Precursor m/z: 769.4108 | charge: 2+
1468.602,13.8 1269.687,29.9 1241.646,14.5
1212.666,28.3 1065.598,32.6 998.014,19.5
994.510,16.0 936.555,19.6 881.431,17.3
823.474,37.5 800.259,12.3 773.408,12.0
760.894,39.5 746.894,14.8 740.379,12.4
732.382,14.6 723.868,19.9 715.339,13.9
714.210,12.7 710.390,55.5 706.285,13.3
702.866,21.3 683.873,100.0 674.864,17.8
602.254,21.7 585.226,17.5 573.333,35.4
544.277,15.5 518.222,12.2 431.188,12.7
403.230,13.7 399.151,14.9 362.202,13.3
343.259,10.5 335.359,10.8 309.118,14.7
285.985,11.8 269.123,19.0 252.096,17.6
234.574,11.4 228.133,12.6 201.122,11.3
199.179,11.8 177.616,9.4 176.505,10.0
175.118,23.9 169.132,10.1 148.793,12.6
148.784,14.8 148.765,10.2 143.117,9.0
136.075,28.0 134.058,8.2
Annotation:
175.118: y1 +R
403.230: y3 +LD
573.333: y5 +GL
710.390: y6 +H
823.474: y7 +I
936.555: y8 +I
1065.598: y9 +E
1212.666: y10 +F
1269.687: y11 +G
683.873: y12^2 +P
269.123: b2 +(cam)-NP
602.254: b5 +GFE
715.339: b6 +I
674.864: y12-H2O^2
252.096: b2-NH3
309.118: b3-NH3
585.226: b5-NH3
760.894: precursor-NH3^2
431.188: int(PGFE)
544.277: int(PGFEI)
Best hit: (cam)-NPGFEIIHGLLDR, 50%

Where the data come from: The sample comes from Homo sapiens. Peptides were generated by digestion with trypsin. Data were collected with HCD fragmentation on Orbitrap Fusion Lumos.